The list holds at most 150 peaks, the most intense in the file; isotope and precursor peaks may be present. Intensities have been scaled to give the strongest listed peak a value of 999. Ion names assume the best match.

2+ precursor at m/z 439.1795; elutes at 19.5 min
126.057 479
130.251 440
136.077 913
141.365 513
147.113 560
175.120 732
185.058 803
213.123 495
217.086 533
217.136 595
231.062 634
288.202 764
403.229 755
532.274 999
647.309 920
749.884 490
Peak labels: 175.120 [y1], 231.062 [b2], 288.202 [y2], 403.229 [y3], 532.274 [y4], 647.309 [y5]
Potential peptides:
1. DDDEDLR (confidence 99%)
Modified residues: none | Calculated mass: 876.3461 Da | Precursor error: -1.9 ppm | Bonds covered: 5 of 6 | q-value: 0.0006 | Neutral mass: 876.344 Da | Residues whose order the peaks leave open: none

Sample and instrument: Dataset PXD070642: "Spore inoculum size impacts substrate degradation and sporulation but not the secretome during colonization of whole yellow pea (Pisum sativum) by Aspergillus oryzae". Species in the dataset: Lathyrus oleraceus and Aspergillus oryzae RIB40. Digested with trypsin. Run on Orbitrap Exploris 480.